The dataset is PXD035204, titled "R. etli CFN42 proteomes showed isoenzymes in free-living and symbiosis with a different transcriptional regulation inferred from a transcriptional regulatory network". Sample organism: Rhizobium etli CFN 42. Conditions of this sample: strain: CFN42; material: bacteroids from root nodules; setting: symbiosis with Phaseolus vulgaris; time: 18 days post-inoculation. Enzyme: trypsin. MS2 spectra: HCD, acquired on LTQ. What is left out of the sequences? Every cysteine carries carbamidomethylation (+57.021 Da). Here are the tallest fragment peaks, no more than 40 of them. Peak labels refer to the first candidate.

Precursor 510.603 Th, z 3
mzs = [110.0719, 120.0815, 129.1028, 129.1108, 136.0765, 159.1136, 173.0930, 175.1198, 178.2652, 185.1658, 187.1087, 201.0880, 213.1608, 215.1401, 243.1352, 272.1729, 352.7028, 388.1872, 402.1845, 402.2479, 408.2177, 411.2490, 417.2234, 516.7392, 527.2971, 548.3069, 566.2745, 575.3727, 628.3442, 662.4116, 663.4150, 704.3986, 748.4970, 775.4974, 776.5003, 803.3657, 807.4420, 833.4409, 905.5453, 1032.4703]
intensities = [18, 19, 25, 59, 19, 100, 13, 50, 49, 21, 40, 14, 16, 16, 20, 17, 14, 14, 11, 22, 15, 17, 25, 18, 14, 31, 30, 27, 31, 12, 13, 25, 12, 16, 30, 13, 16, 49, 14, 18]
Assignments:
175.1198	y1
272.1729	y2
1032.4703	y8
516.7392	y8 2+
566.2745	y9 2+
187.1087	b2
159.1136	a2
110.0719	imm H
136.0765	imm Y
Ranking:
1. SVLVVTNNYHMPR (0.90)
Mods: none | Formula: C67H108N20O19S | Matched intensity: 32% | Backbone bonds with an ion: 5 of 12 | Protein match: Hypothetical conserved protein (RHE_CH03804, Q2K3N4) | Species: Rhizobium etli